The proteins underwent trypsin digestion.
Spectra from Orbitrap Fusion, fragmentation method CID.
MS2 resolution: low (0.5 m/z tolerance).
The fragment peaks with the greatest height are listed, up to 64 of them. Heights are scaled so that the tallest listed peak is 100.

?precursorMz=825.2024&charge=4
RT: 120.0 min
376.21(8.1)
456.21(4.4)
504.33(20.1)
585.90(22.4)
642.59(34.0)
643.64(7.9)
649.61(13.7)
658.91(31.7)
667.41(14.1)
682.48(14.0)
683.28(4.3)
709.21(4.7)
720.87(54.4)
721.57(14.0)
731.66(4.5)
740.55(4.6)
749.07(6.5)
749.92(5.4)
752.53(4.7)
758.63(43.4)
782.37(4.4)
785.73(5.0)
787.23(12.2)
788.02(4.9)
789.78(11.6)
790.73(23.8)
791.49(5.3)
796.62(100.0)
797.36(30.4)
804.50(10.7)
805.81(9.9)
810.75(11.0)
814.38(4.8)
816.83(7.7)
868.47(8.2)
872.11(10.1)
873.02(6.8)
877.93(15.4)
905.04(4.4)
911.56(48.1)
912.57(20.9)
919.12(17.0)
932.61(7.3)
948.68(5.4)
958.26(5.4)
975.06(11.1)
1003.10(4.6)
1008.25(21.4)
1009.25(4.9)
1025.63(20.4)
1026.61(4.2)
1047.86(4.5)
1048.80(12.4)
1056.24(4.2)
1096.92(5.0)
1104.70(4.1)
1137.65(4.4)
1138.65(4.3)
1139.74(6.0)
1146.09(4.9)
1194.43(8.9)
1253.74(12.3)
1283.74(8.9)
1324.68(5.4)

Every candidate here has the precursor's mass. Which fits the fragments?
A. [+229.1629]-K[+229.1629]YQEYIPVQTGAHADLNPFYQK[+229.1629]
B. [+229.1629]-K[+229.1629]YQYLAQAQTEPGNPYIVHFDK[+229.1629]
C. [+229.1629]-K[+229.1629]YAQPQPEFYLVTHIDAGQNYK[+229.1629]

Best fit: A

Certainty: 99%
Fragment ions:
- y1, 376.21
- y2, 504.33
- b5(2+), 585.90
- b6(2+), 642.59
- b13(3+), 658.91
- y3, 667.41
- b15(3+), 720.87
- b8(2+), 740.55
- b17(3+) or y4-18, 796.62
- b9(2+), 804.50
- y4, 814.38
- b19(3+), 877.93
- y5, 911.56
- y5 iso1, 912.57
- b12(2+), 919.12
- b21(3+), 975.06
- y16(2+), 1008.25
- y6, 1025.63
- y6 iso1, 1026.61
- y18(2+), 1146.09
- b17(2+), 1194.43
- y8, 1253.74
- b6, 1283.74
- y9, 1324.68